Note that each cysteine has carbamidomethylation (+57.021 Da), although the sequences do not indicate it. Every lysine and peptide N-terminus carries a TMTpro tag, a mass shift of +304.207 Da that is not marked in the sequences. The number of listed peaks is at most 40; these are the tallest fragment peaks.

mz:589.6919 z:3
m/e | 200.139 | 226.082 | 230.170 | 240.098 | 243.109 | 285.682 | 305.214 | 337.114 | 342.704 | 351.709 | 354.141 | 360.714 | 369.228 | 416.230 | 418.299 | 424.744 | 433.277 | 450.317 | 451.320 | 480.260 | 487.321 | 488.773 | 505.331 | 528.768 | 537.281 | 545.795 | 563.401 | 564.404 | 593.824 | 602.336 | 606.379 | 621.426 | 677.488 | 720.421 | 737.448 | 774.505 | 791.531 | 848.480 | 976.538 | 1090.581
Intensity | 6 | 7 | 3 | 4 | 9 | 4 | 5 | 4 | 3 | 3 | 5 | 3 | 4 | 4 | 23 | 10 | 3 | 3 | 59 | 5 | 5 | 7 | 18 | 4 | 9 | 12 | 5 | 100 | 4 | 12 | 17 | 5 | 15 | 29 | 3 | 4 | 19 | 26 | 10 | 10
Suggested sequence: LSTNQQNILK (confidence 99%)
Theoretical neutral mass: 1766.0547 Da
Mass error: -0.5 ppm
Share of listed intensity explained: 73%
Bonds covered: 9 of 9
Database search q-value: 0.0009
Organism: Mus musculus
Neutral mass: 1766.054 Da
Stretches of unproven order: none
Fragment assignments:
ion	m/z
y1	451.320
y2	564.404
y3	677.488
y4	791.531
b1	418.299
b2	505.331
b3	606.379
b4	720.421
b5	848.480
b6	976.538
b7	1090.581
y4-NH3	774.505
b2-H2O	487.321
internal-NQ	243.109
cleaved tag	305.214

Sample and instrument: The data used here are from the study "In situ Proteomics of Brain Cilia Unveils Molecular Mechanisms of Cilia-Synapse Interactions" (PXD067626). Organism(s): Mus musculus. The digestion used trypsin. The peptide ions were fragmented by HCD.